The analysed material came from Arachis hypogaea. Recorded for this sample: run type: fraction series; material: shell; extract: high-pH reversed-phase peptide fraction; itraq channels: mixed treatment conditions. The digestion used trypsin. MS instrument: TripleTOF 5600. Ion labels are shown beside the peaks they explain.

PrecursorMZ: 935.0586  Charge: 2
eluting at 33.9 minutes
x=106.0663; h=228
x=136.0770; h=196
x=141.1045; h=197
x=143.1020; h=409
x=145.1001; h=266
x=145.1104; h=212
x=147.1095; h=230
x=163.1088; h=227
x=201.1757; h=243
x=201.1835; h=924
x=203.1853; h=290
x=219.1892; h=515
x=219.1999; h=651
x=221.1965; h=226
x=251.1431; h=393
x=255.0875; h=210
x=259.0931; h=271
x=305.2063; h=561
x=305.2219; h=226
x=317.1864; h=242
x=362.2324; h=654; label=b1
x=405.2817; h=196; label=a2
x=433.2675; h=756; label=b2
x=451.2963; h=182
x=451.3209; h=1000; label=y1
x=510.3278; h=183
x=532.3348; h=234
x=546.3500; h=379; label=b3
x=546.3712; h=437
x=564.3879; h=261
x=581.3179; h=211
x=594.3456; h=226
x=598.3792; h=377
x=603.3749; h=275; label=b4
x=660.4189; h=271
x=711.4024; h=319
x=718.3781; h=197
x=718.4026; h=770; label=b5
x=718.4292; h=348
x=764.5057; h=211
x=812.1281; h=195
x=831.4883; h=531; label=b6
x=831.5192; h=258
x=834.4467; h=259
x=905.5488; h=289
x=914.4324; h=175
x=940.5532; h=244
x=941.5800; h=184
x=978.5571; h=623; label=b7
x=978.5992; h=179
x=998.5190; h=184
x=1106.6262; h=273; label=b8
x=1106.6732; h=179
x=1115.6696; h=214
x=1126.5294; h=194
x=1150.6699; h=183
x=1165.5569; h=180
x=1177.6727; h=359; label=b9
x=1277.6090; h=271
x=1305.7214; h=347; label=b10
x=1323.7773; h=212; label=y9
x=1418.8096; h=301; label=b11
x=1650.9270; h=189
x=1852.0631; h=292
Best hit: [+304.2054]-GALGDLFQAQLK[+304.2054], very high, 99%
Theoretical neutral mass: 1868.0981 Da | Matched intensity: 33% | Precursor neutral mass: 1868.103 Da | Order taken from the database: none